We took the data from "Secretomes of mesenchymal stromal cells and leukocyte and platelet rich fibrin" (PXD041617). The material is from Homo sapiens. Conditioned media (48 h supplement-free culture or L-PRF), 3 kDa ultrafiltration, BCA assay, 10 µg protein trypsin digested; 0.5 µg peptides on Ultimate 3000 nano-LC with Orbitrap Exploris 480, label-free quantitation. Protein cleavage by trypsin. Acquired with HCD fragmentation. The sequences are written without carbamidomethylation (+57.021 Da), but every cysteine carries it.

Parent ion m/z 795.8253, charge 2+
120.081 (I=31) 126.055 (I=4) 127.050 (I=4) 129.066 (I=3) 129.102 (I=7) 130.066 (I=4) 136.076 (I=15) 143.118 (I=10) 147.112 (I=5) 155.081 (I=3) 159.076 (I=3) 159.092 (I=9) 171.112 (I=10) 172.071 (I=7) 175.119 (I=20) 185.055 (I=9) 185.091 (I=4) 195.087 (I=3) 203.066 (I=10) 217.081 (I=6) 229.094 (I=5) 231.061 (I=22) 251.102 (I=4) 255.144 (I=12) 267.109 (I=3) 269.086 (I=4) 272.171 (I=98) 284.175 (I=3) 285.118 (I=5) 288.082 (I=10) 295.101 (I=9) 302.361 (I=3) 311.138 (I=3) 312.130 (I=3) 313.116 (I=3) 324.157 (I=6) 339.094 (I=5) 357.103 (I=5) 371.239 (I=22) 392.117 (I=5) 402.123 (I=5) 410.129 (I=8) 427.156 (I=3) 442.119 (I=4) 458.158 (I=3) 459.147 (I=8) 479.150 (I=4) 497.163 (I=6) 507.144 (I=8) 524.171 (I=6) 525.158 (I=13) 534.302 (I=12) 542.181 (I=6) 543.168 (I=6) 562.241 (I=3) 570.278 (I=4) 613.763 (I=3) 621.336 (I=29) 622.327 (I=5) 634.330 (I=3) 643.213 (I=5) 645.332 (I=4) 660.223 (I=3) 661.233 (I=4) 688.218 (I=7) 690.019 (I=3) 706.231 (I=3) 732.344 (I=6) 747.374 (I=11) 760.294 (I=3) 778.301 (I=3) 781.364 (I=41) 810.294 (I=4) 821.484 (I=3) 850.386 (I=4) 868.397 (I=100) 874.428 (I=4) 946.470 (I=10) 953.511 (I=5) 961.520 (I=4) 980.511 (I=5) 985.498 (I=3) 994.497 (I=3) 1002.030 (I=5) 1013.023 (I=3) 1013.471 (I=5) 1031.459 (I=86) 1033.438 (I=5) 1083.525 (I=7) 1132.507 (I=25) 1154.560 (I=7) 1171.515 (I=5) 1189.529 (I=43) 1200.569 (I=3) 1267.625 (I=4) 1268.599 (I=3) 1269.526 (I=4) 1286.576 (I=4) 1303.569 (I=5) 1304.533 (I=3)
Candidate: DN[Deamidated]GNGTYSCSYVPR
Assignment confidence: confident, 98%
Next best: none found
Mods: deamidation on N2 | Molecular formula: C65H95N19O26S | Calculated monoisotopic mass: 1589.6416 Da | Explained intensity: 62% | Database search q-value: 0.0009 | Protein match: Filamin-A (FLNA, P21333) | Protein positions: 725-738 | Neutral mass: 1589.636 Da | Order not shown by the fragments: D1-N2
Ion assignments:
- y7, 868.397
- y2, 272.171
- y8, 1031.459
- y10, 1189.529
- y6, 781.364
- y5, 621.336
- y9, 1132.507
- b2, 231.061
- y3, 371.239
- y1, 175.119
- imm. Y, 136.076
- y4, 534.302
- y2-NH3, 255.144
- a2, 203.066
- b3, 288.082
- b5, 459.147
- internal GN, 172.071
- b6-NH3, 543.168
- b6-H2O, 542.181
- b4, 402.123
- y11, 1303.569
- internal GNG, 229.094
- y10-H2O, 1171.515
- b8, 810.294
- internal YS, 251.102
- y7-H2O, 850.386
- b5-NH3, 442.119
- internal GT, 159.076
- b7-NH3, 706.231